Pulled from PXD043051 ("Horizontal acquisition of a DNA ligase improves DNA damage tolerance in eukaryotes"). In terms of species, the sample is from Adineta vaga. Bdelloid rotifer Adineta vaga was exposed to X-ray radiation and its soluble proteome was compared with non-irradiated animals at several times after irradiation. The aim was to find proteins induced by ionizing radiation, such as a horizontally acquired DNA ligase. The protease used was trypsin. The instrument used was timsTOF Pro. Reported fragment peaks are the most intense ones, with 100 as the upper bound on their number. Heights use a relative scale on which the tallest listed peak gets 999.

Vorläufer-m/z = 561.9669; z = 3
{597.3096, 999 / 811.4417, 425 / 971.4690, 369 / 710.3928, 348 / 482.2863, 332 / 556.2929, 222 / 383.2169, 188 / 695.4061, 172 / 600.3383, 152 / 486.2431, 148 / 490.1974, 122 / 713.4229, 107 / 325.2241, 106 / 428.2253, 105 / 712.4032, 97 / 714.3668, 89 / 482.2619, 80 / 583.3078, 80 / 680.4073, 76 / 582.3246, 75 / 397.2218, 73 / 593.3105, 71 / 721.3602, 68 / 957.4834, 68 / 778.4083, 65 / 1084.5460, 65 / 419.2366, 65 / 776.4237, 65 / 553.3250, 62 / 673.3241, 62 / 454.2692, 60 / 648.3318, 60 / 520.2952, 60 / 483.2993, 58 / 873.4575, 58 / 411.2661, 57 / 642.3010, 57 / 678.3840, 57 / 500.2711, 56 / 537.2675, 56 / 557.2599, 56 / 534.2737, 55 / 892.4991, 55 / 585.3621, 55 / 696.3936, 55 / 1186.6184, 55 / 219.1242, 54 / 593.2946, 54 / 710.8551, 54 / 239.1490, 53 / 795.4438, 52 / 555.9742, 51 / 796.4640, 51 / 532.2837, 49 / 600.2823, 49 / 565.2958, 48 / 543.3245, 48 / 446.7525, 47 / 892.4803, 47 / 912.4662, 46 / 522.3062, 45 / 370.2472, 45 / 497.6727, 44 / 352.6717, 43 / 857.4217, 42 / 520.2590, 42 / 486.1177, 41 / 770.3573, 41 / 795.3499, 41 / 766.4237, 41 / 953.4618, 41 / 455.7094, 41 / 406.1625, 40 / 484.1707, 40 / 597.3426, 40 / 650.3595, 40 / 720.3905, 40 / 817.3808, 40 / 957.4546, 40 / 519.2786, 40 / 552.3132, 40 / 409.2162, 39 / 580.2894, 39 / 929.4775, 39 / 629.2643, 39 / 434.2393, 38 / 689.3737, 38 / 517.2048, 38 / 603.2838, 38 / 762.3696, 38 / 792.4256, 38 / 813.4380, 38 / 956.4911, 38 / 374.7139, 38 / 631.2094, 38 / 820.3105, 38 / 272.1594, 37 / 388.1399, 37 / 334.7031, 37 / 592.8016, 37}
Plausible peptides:
1. QKIETIC[+57.0215]TIDVHAR [firm]
PTMs: carbamidomethylation on C7; Calculated monoisotopic mass: 1682.8774 Da; Mass error: +0.9 ppm; Intensity explained: 61%; Backbone bonds with an ion: 11 of 13; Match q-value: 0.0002; Order not fixed by the main ion series: H12-R14
Labelled peaks: 383.2169 is y3 +HAR, 482.2863 is y4 +V, 597.3096 is y5 +D, 710.3928 is y6 +I, 811.4417 is y7 +T, 971.4690 is y8 +C[+57.0215], 486.2431 is y8^2, 1084.5460 is y9 +I, 593.3105 is y10^2 +T, 714.3668 is y12^2 +IE, 778.4083 is y13^2 +K, 370.2472 is b3 +QKI, 600.3383 is b5 +ET, 713.4229 is b6 +I, 873.4575 is b7 +C[+57.0215], 580.2894 is y5-NH3, 397.2218 is y7-H2O^2, 953.4618 is y8-H2O, 534.2737 is y9-NH3^2, 239.1490 is b2-H2O, 482.2619 is b4-NH3, 582.3246 is b5-H2O, 583.3078 is b5-NH3, 695.4061 is b6-H2O, 696.3936 is b6-NH3, 428.2253 is b7-H2O^2, 956.4911 is b8-H2O, 957.4834 is b8-NH3, 592.8016 is b10-H2O^2, 593.2946 is b10-NH3^2, 710.8551 is b12-H2O^2, 555.9742 is p-H2O^3, 556.2929 is p-NH3^3, 490.1974 is C[+57.0215]TID internal